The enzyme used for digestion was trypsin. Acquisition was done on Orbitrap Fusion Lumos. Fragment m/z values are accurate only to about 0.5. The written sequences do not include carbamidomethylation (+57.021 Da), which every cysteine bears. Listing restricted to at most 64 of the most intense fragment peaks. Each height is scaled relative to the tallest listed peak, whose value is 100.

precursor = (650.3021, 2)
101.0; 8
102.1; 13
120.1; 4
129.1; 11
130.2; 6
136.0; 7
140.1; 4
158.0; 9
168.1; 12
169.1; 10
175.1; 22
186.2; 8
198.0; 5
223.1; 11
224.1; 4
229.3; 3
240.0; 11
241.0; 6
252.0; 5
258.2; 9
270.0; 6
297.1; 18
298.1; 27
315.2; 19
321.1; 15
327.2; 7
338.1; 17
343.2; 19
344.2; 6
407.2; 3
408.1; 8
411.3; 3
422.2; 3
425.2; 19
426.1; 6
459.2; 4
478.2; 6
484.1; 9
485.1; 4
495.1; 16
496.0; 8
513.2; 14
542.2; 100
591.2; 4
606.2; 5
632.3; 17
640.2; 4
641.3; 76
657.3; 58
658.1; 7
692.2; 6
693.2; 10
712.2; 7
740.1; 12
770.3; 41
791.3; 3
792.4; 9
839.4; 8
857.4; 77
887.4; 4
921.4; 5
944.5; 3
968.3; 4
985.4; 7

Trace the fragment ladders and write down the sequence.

The precursor's neutral mass is 1298.590 Da, given m/z 650.3021 and charge 2+.

Starting from water plus a proton (19.018), the y series reads from the C-terminus:
y1 175.1: +156.1 = R
y2 338.1: +163.0 = Y
y4 542.2: +204.1 = a gap consistent with F + G, or G + M(+15.99)
y5 657.3: +115.1 = D
y6 770.3: +113.0 = L/I
y7 857.4: +87.1 = S
y8 985.4: +128.0 = K/Q
Whole peptide (MH+) minus the last y ion: 314.2 = a gap consistent with K/Q + W

b series (read from the N-terminus; start 1.007, a proton):
b2 186.2: +185.2 = a gap consistent with A + N, or G + K/Q
b3 315.2: +129.0 = E

Partial sequence: <185.2>E(K/Q)SLD<204.1>YR. L = Leu or Ile.

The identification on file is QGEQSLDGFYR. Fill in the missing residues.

QG weighs 185.080, for the gap of 185.2.
GF weighs 204.090, for the gap of 204.1.
Whole peptide: calculated 1298.589 Da, measured 1298.590.

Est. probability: 99%
What each peak is: 175.1 -> y1, 338.1 -> y2, 542.2 -> y4, 657.3 -> y5, 770.3 -> y6, 857.4 -> y7, 985.4 -> y8, 186.2 -> b2, 315.2 -> b3, 321.1 -> y2-NH3, 640.2 -> y5-NH3, 839.4 -> y7-H2O, 484.1 -> y8-H2O 2+, 168.1 -> b2-H2O, 297.1 -> b3-H2O, 298.1 -> b3-NH3, 425.2 -> b4-H2O, 513.2 -> b5-NH3, 944.5 -> b9-H2O, 101.0 -> a1, 158.0 -> a2 or y1-NH3, 641.3 -> parent-H2O 2+, 120.1 -> immonium F, 136.0 -> immonium Y, 658.1 -> y5 isotope